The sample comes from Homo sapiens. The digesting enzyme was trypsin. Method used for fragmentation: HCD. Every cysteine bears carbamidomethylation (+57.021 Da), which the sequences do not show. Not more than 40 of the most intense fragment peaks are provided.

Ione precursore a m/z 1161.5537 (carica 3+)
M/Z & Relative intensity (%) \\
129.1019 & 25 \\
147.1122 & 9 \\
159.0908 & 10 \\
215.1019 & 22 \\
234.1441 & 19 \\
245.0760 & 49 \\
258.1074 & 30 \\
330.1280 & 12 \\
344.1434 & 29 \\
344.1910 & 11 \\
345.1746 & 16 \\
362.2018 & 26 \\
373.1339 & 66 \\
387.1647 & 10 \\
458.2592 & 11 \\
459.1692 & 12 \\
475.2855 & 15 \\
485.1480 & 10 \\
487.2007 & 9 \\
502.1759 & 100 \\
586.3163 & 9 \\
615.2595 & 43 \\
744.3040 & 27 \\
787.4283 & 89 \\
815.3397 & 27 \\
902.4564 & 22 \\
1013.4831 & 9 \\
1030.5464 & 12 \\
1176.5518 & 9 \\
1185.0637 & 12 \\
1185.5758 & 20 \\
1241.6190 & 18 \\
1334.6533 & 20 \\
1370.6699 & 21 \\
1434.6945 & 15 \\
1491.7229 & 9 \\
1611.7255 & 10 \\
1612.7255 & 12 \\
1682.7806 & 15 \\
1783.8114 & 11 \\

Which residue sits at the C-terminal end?
K, that is, lysine.

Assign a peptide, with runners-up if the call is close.
  (carb)-DVDEIEAWISEKLQTASDESYKDPTNIQSK (99%)

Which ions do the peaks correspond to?
129.1019: y1-H2O, 147.1122: y1, 159.0908: W immonium, 215.1019: VD internal, 234.1441: y2, 245.0760: DE internal, 258.1074: b2, 344.1434: VDE internal, 344.1910: y3-H2O, 345.1746: y3-NH3, 362.2018: y3, 373.1339: b3, 387.1647: EAW internal, 458.2592: y4-NH3, 475.2855: y4, 487.2007: DEIE internal, 502.1759: b4, 615.2595: b5, 744.3040: b6, 787.4283: y7, 815.3397: b7, 902.4564: y8, 1030.5464: y9, 1176.5518: y21-NH3^2, 1185.0637: y21^2, 1185.5758: y21^2 M+1, 1241.6190: y22^2, 1334.6533: y23^2, 1434.6945: y25^2, 1682.7806: y15

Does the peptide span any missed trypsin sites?
Yes; the enzyme missed 2, after K12 and K22.